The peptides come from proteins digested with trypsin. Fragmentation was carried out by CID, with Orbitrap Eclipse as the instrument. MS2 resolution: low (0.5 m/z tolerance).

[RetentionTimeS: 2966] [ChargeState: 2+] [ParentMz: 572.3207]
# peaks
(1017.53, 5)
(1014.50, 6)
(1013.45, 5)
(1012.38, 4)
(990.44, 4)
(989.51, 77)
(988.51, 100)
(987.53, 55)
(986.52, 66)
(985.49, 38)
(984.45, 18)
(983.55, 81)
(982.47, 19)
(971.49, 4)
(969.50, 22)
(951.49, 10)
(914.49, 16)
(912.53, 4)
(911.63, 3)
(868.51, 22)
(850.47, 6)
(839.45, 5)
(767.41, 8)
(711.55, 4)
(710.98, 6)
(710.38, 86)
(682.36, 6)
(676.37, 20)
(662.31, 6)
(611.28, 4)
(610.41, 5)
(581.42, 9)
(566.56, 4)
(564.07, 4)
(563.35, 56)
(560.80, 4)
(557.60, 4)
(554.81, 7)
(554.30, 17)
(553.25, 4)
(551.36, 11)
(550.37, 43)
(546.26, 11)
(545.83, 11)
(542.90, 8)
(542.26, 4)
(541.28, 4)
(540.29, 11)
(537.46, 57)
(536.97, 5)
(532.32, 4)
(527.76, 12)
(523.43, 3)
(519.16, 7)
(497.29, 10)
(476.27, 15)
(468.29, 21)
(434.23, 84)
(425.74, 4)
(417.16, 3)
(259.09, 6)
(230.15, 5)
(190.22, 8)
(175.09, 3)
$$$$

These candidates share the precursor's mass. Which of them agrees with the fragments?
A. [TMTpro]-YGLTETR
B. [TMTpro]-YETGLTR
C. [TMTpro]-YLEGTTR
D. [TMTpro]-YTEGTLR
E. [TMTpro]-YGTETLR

C

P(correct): 99%
Marked peaks: 710.38 = b3 | 434.23 = y4 | 969.50 = b6 | 868.51 = b5 | 468.29 = b1 | 676.37 = y6 | 546.26 = y5-NH3 | 951.49 = b6-H2O | 581.42 = b2 | 767.41 = b4 | 850.47 = b5-H2O | 682.36 = a3 | 259.09 = y2-NH3 | 175.09 = y1 | 417.16 = y4-NH3